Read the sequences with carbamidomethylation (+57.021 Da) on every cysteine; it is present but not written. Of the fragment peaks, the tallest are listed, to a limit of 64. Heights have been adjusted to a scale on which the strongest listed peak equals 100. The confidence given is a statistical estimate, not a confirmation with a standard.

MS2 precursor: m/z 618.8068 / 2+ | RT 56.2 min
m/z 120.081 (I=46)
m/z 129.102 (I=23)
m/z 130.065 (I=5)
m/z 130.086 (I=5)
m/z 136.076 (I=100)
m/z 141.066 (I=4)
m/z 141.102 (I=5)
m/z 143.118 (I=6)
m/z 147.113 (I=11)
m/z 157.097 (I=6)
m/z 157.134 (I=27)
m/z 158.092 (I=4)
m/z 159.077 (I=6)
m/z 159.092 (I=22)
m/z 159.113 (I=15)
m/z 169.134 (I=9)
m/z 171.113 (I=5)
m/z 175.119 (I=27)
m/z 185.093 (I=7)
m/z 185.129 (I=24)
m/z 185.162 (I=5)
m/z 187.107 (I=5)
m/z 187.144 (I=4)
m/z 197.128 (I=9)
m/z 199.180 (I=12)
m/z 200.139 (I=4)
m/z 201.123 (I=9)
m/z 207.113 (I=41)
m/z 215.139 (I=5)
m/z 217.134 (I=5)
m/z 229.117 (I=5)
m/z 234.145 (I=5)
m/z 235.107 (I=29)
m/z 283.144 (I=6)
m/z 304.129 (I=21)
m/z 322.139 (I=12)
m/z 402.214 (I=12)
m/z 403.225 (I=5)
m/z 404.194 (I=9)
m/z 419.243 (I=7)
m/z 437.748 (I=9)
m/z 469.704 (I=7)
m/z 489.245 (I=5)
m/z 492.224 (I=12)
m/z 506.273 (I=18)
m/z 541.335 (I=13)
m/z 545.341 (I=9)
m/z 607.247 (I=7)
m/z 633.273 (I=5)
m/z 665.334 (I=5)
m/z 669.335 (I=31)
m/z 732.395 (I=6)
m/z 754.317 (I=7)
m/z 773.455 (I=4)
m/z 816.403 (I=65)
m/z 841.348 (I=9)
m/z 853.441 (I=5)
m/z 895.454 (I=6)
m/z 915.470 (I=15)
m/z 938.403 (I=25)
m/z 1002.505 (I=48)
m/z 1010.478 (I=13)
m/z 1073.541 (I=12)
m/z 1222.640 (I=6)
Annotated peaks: 175.119 is y1, 419.243 is y3, 506.273 is y4, 669.335 is y5, 816.403 is y6, 915.470 is y7, 1002.505 is y8, 1073.541 is y9, 235.107 is b2, 322.139 is b3, 158.092 is y1-NH3, 402.214 is y3-NH3, 489.245 is y4-NH3, 304.129 is b3-H2O, 207.113 is a2, 141.066 is int(AS-H2O), 157.097 is int(SP-CO), 159.077 is int(AS), 159.113 is int(SV-CO), 185.093 is int(SP), 187.107 is int(SV), 120.081 is imm. F, 136.076 is imm. Y
Best candidate: YASVFYSPFR
Match probability: 99%
Formula: C61H81N13O15
Monoisotopic mass: 1235.5975 Da
Intensity explained: 59%
Backbone bonds with an ion: 8 of 9
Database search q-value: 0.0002
Observed mass: 1235.599 Da

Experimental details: The sample: organism: Metallosphaera javensis; material: whole cells; treatment: none (host monoculture). Proteins were digested with trypsin. Instrument: Orbitrap Exploris 480; fragmentation: HCD.